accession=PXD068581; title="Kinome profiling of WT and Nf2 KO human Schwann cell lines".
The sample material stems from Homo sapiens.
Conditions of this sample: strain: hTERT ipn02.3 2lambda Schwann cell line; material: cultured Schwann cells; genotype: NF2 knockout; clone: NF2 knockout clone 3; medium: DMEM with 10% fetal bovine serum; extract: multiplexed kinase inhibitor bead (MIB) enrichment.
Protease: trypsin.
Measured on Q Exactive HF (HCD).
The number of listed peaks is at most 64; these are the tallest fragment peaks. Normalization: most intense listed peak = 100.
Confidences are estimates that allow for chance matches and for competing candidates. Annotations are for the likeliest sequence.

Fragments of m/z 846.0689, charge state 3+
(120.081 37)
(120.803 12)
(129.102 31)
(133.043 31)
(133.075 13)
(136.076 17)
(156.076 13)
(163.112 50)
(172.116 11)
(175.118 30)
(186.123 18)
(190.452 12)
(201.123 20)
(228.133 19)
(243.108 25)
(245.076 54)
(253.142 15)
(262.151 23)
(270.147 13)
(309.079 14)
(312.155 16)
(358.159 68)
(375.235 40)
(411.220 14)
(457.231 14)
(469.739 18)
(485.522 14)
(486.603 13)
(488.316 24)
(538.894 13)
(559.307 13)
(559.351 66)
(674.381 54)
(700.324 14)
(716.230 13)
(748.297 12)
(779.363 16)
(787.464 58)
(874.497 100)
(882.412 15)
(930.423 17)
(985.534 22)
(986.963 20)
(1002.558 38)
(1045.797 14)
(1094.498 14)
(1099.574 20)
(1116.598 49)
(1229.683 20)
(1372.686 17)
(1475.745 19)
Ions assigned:
mz,ion
175.118,y1 +R
262.151,y2 +S
375.235,y3 +L
488.316,y4 +L
559.351,y5 +A
674.381,y6 +D
787.464,y7 +L
874.497,y8 +S
1002.558,y9 +Q
1116.598,y10 +N
1229.683,y11 +L
245.076,b2 +ED
358.159,b3 +I
457.231,b4 +V
985.534,y9-NH3
1099.574,y10-NH3
1372.686,y12-NH3
201.123,int SL
228.133,int LN
243.108,int NQ
133.043,immonium C(cam)
Interpretation: EDIVNQM(+15.99)TEAC(+57.02)LNQSLDALLSR
Conf.: 99%
Modified residues: oxidation on M7 and carbamidomethylation on C11; Formula: C103H174N30O40S2; Theoretical neutral mass: 2535.1945 Da; Share of listed intensity explained: 61%; Bonds covered: 14 of 21; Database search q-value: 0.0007; From protein: Receptor-interacting serine/threonine-protein kinase 2 (RIPK2, O43353); Protein's organism: Homo sapiens; Order not fixed by the main ion series: E1-D2, N5-C11